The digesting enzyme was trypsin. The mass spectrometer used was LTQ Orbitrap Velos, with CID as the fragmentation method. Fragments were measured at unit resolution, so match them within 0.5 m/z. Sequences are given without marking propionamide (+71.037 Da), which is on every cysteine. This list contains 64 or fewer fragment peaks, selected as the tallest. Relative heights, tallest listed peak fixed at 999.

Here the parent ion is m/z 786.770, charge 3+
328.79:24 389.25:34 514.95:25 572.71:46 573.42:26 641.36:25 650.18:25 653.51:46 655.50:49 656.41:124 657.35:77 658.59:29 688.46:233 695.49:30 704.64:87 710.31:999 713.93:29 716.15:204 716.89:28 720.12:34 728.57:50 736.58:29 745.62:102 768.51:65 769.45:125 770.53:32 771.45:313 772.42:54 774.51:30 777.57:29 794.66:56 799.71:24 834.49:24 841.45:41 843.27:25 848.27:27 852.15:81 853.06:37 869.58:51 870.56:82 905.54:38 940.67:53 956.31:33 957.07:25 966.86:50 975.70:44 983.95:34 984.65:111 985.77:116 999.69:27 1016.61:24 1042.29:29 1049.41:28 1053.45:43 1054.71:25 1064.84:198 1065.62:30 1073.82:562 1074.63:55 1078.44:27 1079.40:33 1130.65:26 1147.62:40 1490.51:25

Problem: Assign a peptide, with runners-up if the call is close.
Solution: {"LVPVFVDVALGTYNVDPGLLEK": 0.99}

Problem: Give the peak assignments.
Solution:
mz,ion
389.25,y3
656.41,y6
771.45,y7
870.56,y8
984.65,y9
1147.62,y10
653.51,y12 2+
710.31,y13 2+
745.62,y14 2+
975.70,y18 2+
1073.82,y20 2+
655.50,b6
869.58,b8
940.67,b9
794.66,b15 2+
852.15,b16 2+
985.77,b19 2+
1042.29,b20 2+
1130.65,y10-NH3
1064.84,y20-H2O 2+
772.42,y7 iso1

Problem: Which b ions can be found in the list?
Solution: b6, b8, b9, b15, b16, b19 and b20.